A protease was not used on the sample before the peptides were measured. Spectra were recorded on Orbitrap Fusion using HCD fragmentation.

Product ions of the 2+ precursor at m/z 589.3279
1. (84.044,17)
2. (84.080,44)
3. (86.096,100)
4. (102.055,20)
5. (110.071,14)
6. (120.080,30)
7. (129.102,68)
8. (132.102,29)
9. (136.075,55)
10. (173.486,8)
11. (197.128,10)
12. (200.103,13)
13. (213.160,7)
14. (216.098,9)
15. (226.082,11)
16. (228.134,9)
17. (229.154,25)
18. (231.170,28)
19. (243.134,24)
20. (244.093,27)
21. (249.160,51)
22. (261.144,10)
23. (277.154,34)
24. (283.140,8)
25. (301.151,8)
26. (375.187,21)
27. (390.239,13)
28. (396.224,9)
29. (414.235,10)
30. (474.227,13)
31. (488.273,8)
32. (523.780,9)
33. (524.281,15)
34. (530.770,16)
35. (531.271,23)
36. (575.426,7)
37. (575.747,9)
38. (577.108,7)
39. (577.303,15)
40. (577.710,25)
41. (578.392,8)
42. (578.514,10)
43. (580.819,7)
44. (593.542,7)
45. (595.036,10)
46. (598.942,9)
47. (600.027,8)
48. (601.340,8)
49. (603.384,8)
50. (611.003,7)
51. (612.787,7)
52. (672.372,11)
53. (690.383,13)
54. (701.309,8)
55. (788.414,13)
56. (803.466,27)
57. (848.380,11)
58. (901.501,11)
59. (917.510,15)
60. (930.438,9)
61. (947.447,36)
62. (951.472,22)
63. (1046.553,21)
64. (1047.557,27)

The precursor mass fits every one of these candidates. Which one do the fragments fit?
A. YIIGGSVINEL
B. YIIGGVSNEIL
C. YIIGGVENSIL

Candidate A. b and y ions matched to peaks: 12 for A, 8 for B and 6 for C.

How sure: high
Identified fragments: 132.102 y1, 261.144 y2, 375.187 y3, 488.273 y4, 788.414 y8, 901.501 y9, 277.154 b2, 390.239 b3, 690.383 b7, 803.466 b8, 917.510 b9, 1046.553 b10, 243.134 y2-H2O, 672.372 b7-H2O, 249.160 a2, 580.819 precursor-NH3 2+, 228.134 int IGG, 301.151 int GGSV, 414.235 int SVIN, 84.044 imm(E-H2O), 86.096 imm(L/I), 102.055 imm(E), 136.075 imm(Y), 1047.557 b10 13C